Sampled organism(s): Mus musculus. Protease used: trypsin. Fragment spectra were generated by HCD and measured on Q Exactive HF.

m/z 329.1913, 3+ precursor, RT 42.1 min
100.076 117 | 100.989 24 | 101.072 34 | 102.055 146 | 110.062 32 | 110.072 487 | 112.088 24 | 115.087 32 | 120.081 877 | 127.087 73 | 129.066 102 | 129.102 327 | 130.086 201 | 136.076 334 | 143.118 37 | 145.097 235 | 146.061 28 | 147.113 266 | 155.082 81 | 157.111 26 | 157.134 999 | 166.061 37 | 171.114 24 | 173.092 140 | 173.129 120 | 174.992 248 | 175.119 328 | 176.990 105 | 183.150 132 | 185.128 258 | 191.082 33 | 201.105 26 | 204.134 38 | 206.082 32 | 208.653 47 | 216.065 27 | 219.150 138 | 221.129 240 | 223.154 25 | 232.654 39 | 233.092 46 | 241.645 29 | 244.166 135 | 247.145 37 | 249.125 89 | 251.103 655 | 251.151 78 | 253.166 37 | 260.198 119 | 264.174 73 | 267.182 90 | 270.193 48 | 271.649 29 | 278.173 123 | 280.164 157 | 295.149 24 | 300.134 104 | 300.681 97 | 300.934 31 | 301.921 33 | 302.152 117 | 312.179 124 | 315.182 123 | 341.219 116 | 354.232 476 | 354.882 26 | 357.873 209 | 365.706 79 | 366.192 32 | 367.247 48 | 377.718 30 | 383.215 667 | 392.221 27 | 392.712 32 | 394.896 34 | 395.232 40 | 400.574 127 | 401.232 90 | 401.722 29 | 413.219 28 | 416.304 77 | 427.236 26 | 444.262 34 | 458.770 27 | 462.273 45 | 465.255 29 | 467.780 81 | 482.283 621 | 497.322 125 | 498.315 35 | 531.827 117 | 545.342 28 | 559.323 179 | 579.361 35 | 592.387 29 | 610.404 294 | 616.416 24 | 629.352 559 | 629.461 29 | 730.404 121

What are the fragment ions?
mz,ion
110.07,Imm-H
112.09,Imm-R-NH3
120.08,Imm-F
143.12,internal-VA-CO
145.10,internal-AT-CO
155.08,internal-AT-H2O
157.13,a2
171.11,internal-VA
173.09,internal-AT
175.12,y1
185.13,b2
219.15,internal-FV-CO
221.13,internal-TF-CO
241.65,y4++
247.15,internal-FV
249.13,internal-TF
295.15,y2-NH3
312.18,y2
315.18,y5++
365.71,y6++
366.19,y3-NH3
383.22,y3
392.22,y7-H2O++
392.71,y7-NH3++
465.26,y4-NH3
482.28,y4
629.35,y5
730.40,y6

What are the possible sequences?
ALATFVAHR
ID confidence: 99%